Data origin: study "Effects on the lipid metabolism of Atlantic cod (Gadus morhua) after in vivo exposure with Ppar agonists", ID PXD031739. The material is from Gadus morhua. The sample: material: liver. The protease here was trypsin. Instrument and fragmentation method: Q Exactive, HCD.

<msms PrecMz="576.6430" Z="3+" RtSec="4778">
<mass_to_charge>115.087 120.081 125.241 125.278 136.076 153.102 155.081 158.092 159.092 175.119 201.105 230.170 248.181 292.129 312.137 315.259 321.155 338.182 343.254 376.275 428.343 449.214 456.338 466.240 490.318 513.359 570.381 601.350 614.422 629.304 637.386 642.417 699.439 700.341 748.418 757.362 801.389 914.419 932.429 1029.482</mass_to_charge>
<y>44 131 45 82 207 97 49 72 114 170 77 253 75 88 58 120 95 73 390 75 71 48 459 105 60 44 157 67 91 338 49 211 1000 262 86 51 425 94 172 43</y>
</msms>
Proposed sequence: [TMT6plex]-LLWGPMTAYQYR (very high)
Mods: a TMT 6/10/11-plex tag on the N-terminus
Theoretical neutral mass: 1726.9068 Da
Mass error: +0.2 ppm
Backbone bonds with an ion: 11 of 11
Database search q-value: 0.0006
Precursor neutral mass: 1726.907 Da
Stretches of unproven order: none
Matched peaks: b4 at 699.44, b2 at 456.34, y6 at 801.39, b1 at 343.25, y4 at 629.30, y5 at 700.34, whole tag at 230.17, b3 at 642.42, immonium Y at 136.08, y7 at 932.43, y1 at 175.12, a1 at 315.26, immonium W at 159.09, y3 at 466.24, y2-17 at 321.16, y7-18 at 914.42, a3 at 614.42, internal YQ at 292.13, y2 at 338.18, y1-17 at 158.09, a2 at 428.34, internal GP at 155.08, y3-17 at 449.21, y8 at 1029.48